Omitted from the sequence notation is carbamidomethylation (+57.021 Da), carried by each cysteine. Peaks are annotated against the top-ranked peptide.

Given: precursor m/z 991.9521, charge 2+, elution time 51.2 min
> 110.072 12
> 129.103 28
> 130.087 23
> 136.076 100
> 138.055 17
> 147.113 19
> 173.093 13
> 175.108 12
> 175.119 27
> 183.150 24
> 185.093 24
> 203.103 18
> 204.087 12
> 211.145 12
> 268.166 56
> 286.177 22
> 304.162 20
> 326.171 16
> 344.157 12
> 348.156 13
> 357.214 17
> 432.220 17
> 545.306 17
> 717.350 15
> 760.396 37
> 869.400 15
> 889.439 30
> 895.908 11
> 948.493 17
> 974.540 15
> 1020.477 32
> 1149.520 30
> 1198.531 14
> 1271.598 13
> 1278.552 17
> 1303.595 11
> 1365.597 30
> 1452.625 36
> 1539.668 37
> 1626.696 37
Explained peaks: 173.093 b2 | 175.119 y1 | 268.166 b3-H2O | 286.177 b3 | 304.162 y2 | 357.214 b4 | 432.220 y3 | 545.306 y4 | 760.396 y6 | 889.439 y7 | 1020.477 y8 | 1149.520 y9 | 1365.597 y11 | 1452.625 y12 | 1539.668 y13 | 1626.696 y14
Leading candidate: ATLASSSSEEMESQLQER (prob. 0.99)
Formula: C78H131N23O35S | Calculated monoisotopic mass: 1981.8899 Da | Mass error: -0.1 ppm | Intensity explained: 49% | Backbone bonds with an ion: 14 of 17 | Observed mass: 1981.890 Da

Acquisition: The material is from Homo sapiens. Sample conditions: material: bladder tissue; method: LC-MS/MS, Q Exactive HF. The peptide ions were fragmented by HCD.